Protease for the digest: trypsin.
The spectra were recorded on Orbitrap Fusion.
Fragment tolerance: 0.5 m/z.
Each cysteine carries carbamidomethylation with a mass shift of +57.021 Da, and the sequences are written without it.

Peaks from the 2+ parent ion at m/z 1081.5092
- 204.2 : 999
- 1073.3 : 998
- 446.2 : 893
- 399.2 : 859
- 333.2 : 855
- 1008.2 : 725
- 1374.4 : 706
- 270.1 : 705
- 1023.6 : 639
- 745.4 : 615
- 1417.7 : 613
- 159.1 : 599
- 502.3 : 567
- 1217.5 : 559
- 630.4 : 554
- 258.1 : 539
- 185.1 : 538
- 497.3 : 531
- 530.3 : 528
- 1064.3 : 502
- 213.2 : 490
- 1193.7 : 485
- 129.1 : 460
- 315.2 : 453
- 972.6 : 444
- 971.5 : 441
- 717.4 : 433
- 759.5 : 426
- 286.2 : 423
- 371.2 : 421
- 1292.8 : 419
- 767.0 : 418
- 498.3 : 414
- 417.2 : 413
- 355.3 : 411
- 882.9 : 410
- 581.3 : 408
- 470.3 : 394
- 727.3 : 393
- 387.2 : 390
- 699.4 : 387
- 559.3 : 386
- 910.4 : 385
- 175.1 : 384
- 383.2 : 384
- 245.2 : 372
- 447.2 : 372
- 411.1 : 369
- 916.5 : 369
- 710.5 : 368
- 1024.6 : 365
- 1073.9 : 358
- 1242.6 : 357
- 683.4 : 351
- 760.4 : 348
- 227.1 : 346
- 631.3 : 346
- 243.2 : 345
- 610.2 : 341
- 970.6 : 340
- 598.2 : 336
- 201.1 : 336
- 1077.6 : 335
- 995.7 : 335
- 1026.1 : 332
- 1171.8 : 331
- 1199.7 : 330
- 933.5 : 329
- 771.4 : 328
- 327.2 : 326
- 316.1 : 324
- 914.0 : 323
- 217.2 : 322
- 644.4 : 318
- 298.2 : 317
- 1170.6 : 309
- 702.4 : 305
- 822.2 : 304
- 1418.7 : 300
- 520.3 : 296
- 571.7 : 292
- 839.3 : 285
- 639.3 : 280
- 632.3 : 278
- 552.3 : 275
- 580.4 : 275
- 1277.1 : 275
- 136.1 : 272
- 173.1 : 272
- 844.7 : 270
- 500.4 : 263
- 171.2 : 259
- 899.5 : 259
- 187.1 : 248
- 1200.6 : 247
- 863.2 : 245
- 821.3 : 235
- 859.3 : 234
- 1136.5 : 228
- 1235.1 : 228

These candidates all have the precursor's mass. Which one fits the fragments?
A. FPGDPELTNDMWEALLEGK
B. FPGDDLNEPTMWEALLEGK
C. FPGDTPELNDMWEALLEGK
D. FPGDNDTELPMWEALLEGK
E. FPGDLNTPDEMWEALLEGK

Best fit: E

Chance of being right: 0.99
Ions assigned: 204.2 -> y2, 446.2 -> y4, 399.2 -> b4-H2O, 333.2 -> y3, 1008.2 -> y18(2+), 745.4 -> b7, 1417.7 -> y12, 159.1 -> Imm-W, 1217.5 -> b11, 630.4 -> y6, 530.3 -> b5, 129.1 -> y1-H2O, 759.5 -> y7, 417.2 -> b4, 727.3 -> b7-H2O, 559.3 -> y5, 245.2 -> b2, 447.2 -> y4+i, 227.1 -> b2-H2O, 217.2 -> a2, 644.4 -> b6, 1418.7 -> y12+i, 187.1 -> y2-NH3